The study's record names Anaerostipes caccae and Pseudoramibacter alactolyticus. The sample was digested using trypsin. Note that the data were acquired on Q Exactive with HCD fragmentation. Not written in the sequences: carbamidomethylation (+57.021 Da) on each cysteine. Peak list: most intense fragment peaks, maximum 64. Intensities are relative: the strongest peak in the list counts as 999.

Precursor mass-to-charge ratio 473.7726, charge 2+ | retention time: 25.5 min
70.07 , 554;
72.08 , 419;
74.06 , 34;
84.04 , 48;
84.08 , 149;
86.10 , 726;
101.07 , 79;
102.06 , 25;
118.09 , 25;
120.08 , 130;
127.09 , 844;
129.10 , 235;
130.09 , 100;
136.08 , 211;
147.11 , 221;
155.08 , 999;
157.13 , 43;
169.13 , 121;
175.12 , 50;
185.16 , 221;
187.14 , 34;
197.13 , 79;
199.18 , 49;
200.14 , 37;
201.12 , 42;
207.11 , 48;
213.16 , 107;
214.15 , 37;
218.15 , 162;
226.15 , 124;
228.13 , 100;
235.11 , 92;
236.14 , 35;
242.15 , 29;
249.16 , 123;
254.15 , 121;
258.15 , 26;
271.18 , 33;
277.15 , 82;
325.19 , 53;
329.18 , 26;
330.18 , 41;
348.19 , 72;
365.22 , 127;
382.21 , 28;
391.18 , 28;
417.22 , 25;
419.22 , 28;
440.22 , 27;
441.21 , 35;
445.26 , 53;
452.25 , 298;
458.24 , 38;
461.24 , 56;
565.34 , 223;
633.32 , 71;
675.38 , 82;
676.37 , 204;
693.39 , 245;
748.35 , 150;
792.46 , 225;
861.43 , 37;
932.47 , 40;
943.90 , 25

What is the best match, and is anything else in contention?
- GPVQISFAK, high, 99%

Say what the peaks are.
[(147.11, "y1"), (218.15, "y2"), (365.22, "y3"), (452.25, "y4"), (565.34, "y5"), (693.39, "y6"), (792.46, "y7"), (445.26, "y8++"), (155.08, "b2"), (254.15, "b3"), (382.21, "b4"), (129.10, "y1-H2O"), (130.09, "y1-NH3"), (200.14, "y2-H2O"), (201.12, "y2-NH3"), (348.19, "y3-NH3"), (675.38, "y6-H2O"), (676.37, "y6-NH3"), (236.14, "b3-H2O"), (127.09, "a2"), (226.15, "a3"), (169.13, "internal PV-CO"), (197.13, "internal PV"), (207.11, "internal SF-CO"), (214.15, "internal QI-CO"), (228.13, "internal VQ"), (235.11, "internal SF"), (242.15, "internal QI"), (325.19, "internal PVQ"), (329.18, "internal QIS"), (70.07, "imm. P"), (72.08, "imm. V"), (84.04, "imm. Q-NH3"), (84.08, "imm. K-NH3"), (86.10, "imm. L/I"), (101.07, "imm. Q"), (120.08, "imm. F")]

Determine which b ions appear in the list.
b2, b3 and b4.

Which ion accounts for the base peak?
m/z 155.08 is assigned as b2, that is, the first 2 residues (GP), charge 1+.